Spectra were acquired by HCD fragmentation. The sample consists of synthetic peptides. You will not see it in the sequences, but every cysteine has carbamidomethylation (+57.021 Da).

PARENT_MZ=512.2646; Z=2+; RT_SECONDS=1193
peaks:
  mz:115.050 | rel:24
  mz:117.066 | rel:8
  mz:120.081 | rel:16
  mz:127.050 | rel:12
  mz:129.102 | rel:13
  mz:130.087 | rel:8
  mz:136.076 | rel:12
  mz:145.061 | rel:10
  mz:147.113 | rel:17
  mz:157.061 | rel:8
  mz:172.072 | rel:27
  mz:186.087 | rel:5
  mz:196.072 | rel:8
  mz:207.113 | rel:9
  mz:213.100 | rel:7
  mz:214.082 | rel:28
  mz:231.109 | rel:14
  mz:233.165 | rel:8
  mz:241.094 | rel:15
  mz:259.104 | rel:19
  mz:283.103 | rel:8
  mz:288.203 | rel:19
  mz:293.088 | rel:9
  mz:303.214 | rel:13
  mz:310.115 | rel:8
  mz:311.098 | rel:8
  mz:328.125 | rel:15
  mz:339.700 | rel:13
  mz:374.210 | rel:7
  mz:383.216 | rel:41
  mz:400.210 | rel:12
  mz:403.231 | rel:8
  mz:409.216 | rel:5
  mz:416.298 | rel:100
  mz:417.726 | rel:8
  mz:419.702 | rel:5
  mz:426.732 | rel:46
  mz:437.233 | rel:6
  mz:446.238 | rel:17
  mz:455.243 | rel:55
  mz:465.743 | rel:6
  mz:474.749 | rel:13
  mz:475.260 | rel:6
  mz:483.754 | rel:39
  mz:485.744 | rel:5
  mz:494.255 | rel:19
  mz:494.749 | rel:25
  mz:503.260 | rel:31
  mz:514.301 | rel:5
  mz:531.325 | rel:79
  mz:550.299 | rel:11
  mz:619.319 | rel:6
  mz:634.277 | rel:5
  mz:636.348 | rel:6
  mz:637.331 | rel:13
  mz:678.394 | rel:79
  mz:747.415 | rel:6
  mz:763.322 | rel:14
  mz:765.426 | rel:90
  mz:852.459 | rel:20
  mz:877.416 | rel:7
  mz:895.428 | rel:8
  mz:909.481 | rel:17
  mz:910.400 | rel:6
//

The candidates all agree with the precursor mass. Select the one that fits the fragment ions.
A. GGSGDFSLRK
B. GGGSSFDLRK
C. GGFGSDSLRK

GGGSSFDLRK, choice B.

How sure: 99%
Assignments: b2 at 115.05; GS-CO internal at 117.07; imm F at 120.08; GS-H2O internal at 127.05; y1-H2O at 129.10; y1-NH3 at 130.09; GS internal at 145.06; y1 at 147.11; b3 at 172.07; a4 at 231.11; b4-H2O at 241.09; b4 at 259.10; y2 at 303.21; b5-H2O at 328.13; y5++ at 339.70; y6-H2O++ at 374.21; y6++ at 383.22; y3 at 416.30; y7-H2O++ at 417.73; y7++ at 426.73; y8-H2O++ at 446.24; y8++ at 455.24; y9-H2O++ at 474.75; y9++ at 483.75; parent-H2O++ at 503.26; y4-NH3 at 514.30; y4 at 531.33; y5 at 678.39; y6-H2O at 747.42; y6 at 765.43; y7 at 852.46; b9 at 877.42; y8 at 909.48